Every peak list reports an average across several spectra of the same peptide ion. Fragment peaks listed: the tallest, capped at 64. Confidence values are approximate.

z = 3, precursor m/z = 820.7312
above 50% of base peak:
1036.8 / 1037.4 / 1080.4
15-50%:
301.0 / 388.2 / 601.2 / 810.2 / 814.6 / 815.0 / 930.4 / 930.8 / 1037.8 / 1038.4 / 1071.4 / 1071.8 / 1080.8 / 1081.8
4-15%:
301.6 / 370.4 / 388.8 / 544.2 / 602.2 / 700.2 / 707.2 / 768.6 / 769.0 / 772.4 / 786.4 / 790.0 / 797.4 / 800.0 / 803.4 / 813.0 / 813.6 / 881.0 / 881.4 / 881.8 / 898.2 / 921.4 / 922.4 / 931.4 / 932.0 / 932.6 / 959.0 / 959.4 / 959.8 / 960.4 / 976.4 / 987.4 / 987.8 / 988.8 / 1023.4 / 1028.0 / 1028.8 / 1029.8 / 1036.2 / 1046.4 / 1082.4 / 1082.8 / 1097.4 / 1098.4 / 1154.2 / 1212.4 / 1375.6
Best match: Q[Gln->pyro-Glu]GTFHSQQSLDYGSQLVGGVSPGK
Probability: 0.99
Calculated mass: 2459.1717 Da
Order not shown by the fragments: Q1-L10, G13-Q15, P22-K24
Identified fragments: 301.0 is y3 | 388.2 is y4 | 544.2 is y6 | 601.2 is y7 | 700.2 is y8 | 813.6 is y9 | 1097.4 is b10 | 1212.4 is b11 | 1375.6 is b12 | 881.0 is b16++ | 930.8 is b17++ | 959.0 is b18++ | 987.4 is b19++ | 1037.4 is b20++ | 1080.4 is b21++ | 921.4 is b17-H2O++ | 1028.0 is b20-H2O++ | 1071.4 is b21-H2O++ | 602.2 is y7 13C | 1098.4 is b10 13C

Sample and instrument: Species of origin: Danio rerio. Fragmentation by CID. Expect fragment mass errors of up to 0.5 m/z.